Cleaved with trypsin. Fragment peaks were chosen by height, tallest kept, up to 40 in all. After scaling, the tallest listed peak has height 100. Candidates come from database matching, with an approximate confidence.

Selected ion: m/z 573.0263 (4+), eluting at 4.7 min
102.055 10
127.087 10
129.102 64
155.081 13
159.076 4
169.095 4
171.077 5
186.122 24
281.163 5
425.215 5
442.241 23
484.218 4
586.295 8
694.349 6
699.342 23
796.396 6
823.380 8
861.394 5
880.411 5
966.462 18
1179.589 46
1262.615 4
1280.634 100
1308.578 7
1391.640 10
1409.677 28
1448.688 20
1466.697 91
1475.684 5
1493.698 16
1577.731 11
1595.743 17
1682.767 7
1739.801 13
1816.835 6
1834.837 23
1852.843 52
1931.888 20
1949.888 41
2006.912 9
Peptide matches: not identified
Precursor neutral mass: 2288.076 Da